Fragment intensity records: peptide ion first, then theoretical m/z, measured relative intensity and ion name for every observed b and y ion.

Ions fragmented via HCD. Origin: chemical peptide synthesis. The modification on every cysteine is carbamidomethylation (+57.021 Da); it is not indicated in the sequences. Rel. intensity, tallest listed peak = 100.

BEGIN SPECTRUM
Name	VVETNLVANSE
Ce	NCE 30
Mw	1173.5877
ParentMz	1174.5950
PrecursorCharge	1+
199.14 ... 17% [b(2)+]
328.19 ... 20% [b(3)+]
420.17 ... 5% [y(4)+]
429.23 ... 16% [b(4)+]
519.24 ... 6% [y(5)+]
543.28 ... 29% [b(5)+]
656.36 ... 100% [b(6)+]
755.43 ... 15% [b(7)+]
826.47 ... 7% [b(8)+]
END SPECTRUM

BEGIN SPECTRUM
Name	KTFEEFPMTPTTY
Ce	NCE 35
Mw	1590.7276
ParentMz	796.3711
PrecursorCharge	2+
182.08 ... 57% [y(1)+]
230.15 ... 8% [b(2)+]
283.13 ... 100% [y(2)+]
377.22 ... 6% [b(3)+]
384.18 ... 11% [y(3)+]
391.69 ... 2% [b(6)++]
440.22 ... 7% [b(7)++]
481.23 ... 82% [y(4)+]
506.26 ... 11% [b(4)+]
556.26 ... 6% [b(9)++]
582.28 ... 16% [y(5)+]
635.30 ... 19% [b(5)+]
655.31 ... 2% [b(11)++]
782.37 ... 65% [b(6)+]
810.37 ... 11% [y(7)+]
879.42 ... 5% [b(7)+]
957.44 ... 3% [y(8)+]
1010.47 ... 20% [b(8)+]
1111.51 ... 40% [b(9)+]
1309.61 ... 2% [b(11)+]
END SPECTRUM

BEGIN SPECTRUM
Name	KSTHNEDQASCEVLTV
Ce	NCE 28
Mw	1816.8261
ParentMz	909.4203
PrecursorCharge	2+
219.13 ... 14% [y(2)+]
317.18 ... 1% [b(3)+]
332.22 ... 4% [y(3)+]
431.29 ... 1% [y(4)+]
454.24 ... 4% [b(4)+]
506.23 ... 3% [b(9)++]
549.74 ... 3% [b(10)++]
568.28 ... 2% [b(5)+]
629.76 ... 11% [b(11)++]
694.28 ... 90% [b(12)++]
697.33 ... 3% [b(6)+]
743.82 ... 100% [b(13)++]
751.33 ... 2% [y(13)++]
800.36 ... 58% [b(14)++]
807.39 ... 2% [y(7)+]
812.35 ... 7% [b(7)+]
850.88 ... 29% [b(15)++]
940.41 ... 5% [b(8)+]
1011.45 ... 11% [b(9)+]
1098.48 ... 7% [b(10)+]
1258.51 ... 2% [b(11)+]
1387.55 ... 5% [b(12)+]
1486.62 ... 4% [b(13)+]
END SPECTRUM

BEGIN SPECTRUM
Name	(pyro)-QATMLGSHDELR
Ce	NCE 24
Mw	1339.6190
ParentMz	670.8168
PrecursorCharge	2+
175.12 ... 10% [y(1)+]
284.12 ... 11% [b(3)+]
288.20 ... 26% [y(2)+]
378.69 ... 3% [y(6)++]
407.20 ... 15% [y(7)++]
415.16 ... 54% [b(4)+]
417.25 ... 11% [y(3)+]
463.74 ... 22% [y(8)++]
528.25 ... 14% [b(5)+]
529.26 ... 16% [y(9)++]
532.27 ... 11% [y(4)+]
579.78 ... 12% [y(10)++]
585.27 ... 7% [b(6)+]
669.33 ... 19% [y(5)+]
672.30 ... 3% [b(7)+]
756.36 ... 19% [y(6)+]
809.36 ... 6% [b(8)+]
813.38 ... 100% [y(7)+]
924.39 ... 7% [b(9)+]
926.47 ... 25% [y(8)+]
1053.43 ... 16% [b(10)+]
1166.51 ... 5% [b(11)+]
END SPECTRUM

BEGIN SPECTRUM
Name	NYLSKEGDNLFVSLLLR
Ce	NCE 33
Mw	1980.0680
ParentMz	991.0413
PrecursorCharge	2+
175.12 ... 20% [y(1)+]
278.11 ... 100% [b(2)+]
288.20 ... 10% [y(2)+]
391.20 ... 80% [b(3)+]
401.29 ... 14% [y(3)+]
478.23 ... 18% [b(4)+]
514.37 ... 9% [y(4)+]
601.40 ... 42% [y(5)+]
606.32 ... 4% [b(5)+]
700.47 ... 26% [y(6)+]
735.37 ... 28% [b(6)+]
752.43 ... 34% [y(13)++]
792.39 ... 4% [b(7)+]
795.95 ... 41% [y(14)++]
847.54 ... 40% [y(7)+]
852.49 ... 32% [y(15)++]
907.42 ... 10% [b(8)+]
934.02 ... 8% [y(16)++]
960.62 ... 17% [y(8)+]
1021.46 ... 3% [b(9)+]
1074.67 ... 44% [y(9)+]
1134.54 ... 4% [b(10)+]
1189.69 ... 14% [y(10)+]
1246.72 ... 90% [y(11)+]
1281.61 ... 2% [b(11)+]
1375.76 ... 83% [y(12)+]
1380.68 ... 2% [b(12)+]
1503.85 ... 21% [y(13)+]
1590.89 ... 40% [y(14)+]
1703.97 ... 7% [y(15)+]
END SPECTRUM

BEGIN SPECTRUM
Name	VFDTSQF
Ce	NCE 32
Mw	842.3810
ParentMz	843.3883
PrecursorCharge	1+
166.09 ... 15% [y(1)+]
247.14 ... 92% [b(2)+]
294.14 ... 44% [y(2)+]
362.17 ... 100% [b(3)+]
381.18 ... 12% [y(3)+]
463.22 ... 46% [b(4)+]
550.25 ... 18% [b(5)+]
END SPECTRUM

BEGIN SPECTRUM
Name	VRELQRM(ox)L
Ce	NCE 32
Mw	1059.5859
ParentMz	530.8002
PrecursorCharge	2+
132.10 ... 60% [y(1)+]
256.18 ... 20% [b(2)+]
385.22 ... 20% [b(3)+]
391.74 ... 100% [b(6)++]
481.27 ... 20% [y(7)++]
498.30 ... 80% [b(4)+]
626.36 ... 60% [b(5)+]
805.42 ... 60% [y(6)+]
END SPECTRUM

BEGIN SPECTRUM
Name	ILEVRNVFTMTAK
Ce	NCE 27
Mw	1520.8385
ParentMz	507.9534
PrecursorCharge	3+
147.11 ... 4% [y(1)+]
218.15 ... 2% [y(2)+]
227.18 ... 18% [b(2)+]
450.24 ... 2% [y(4)+]
534.29 ... 2% [y(9)++]
551.29 ... 5% [y(5)+]
583.82 ... 18% [y(10)++]
648.34 ... 100% [y(11)++]
698.35 ... 4% [y(6)+]
704.88 ... 67% [y(12)++]
725.43 ... 2% [b(6)+]
824.50 ... 2% [b(7)+]
END SPECTRUM

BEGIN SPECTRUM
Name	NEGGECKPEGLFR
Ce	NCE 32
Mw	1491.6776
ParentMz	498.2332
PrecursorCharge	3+
175.12 ... 10% [y(1)+]
244.09 ... 3% [b(2)+]
322.19 ... 10% [y(2)+]
359.70 ... 35% [y(6)++]
435.27 ... 5% [y(3)+]
492.29 ... 63% [y(4)+]
503.76 ... 1% [y(8)++]
621.34 ... 38% [y(5)+]
625.30 ... 2% [y(11)++]
718.39 ... 100% [y(6)+]
775.30 ... 1% [b(7)+]
END SPECTRUM

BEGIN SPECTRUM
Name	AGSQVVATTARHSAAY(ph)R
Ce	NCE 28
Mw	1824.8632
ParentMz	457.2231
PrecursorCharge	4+
129.07 ... 10% [b(2)+]
175.12 ... 3% [y(1)+]
216.10 ... 16% [b(3)+]
324.13 ... 2% [y(5)++]
344.16 ... 3% [b(4)+]
405.19 ... 6% [y(10)+++]
428.87 ... 6% [y(11)+++]
443.22 ... 8% [b(5)+]
461.89 ... 7% [y(12)+++]
470.71 ... 3% [y(7)++]
489.19 ... 7% [y(3)+]
494.91 ... 3% [y(13)+++]
506.23 ... 10% [y(8)++]
542.29 ... 1% [b(6)+]
556.75 ... 28% [y(9)++]
560.22 ... 4% [y(4)+]
607.28 ... 49% [y(10)++]
642.80 ... 100% [y(11)++]
647.25 ... 5% [y(5)+]
692.33 ... 62% [y(12)++]
741.86 ... 29% [y(13)++]
784.31 ... 3% [y(6)+]
END SPECTRUM

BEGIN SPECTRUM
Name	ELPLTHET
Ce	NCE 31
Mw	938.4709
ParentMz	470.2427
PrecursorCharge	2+
120.07 ... 8% [y(1)+]
243.13 ... 12% [b(2)+]
249.11 ... 3% [y(2)+]
349.18 ... 100% [y(6)++]
386.17 ... 39% [y(3)+]
487.21 ... 45% [y(4)+]
600.30 ... 29% [y(5)+]
697.35 ... 72% [y(6)+]
END SPECTRUM

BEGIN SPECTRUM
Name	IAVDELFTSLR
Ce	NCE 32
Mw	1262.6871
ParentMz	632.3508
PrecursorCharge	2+
175.12 ... 8% [y(1)+]
185.13 ... 82% [b(2)+]
284.20 ... 6% [b(3)+]
288.20 ... 3% [y(2)+]
375.24 ... 11% [y(3)+]
399.22 ... 6% [b(4)+]
476.28 ... 29% [y(4)+]
528.27 ... 5% [b(5)+]
623.35 ... 69% [y(5)+]
641.35 ... 1% [b(6)+]
736.44 ... 43% [y(6)+]
865.48 ... 39% [y(7)+]
980.50 ... 100% [y(8)+]
1079.57 ... 74% [y(9)+]
1150.61 ... 36% [y(10)+]
END SPECTRUM

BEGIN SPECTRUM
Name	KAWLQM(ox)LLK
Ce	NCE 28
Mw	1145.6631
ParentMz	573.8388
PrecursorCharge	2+
147.11 ... 40% [y(1)+]
200.14 ... 31% [b(2)+]
260.20 ... 24% [y(2)+]
314.18 ... 3% [b(5)++]
373.28 ... 7% [y(3)+]
386.22 ... 16% [b(3)+]
387.70 ... 31% [b(6)++]
444.24 ... 6% [b(7)++]
474.27 ... 10% [y(7)++]
499.30 ... 18% [b(4)+]
500.79 ... 3% [b(8)++]
509.79 ... 3% [y(8)++]
520.32 ... 13% [y(4)+]
627.36 ... 10% [b(5)+]
648.37 ... 36% [y(5)+]
761.46 ... 51% [y(6)+]
774.40 ... 19% [b(6)+]
887.48 ... 33% [b(7)+]
947.54 ... 100% [y(7)+]
1000.56 ... 36% [b(8)+]
1018.58 ... 99% [y(8)+]
END SPECTRUM

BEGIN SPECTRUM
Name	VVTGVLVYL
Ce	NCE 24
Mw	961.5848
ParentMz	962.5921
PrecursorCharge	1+
295.17 ... 5% [y(2)+]
357.21 ... 10% [b(4)+]
456.28 ... 24% [b(5)+]
507.32 ... 6% [y(4)+]
569.37 ... 95% [b(6)+]
663.41 ... 1% [y(6)+]
668.43 ... 100% [b(7)+]
764.46 ... 7% [y(7)+]
831.50 ... 39% [b(8)+]
END SPECTRUM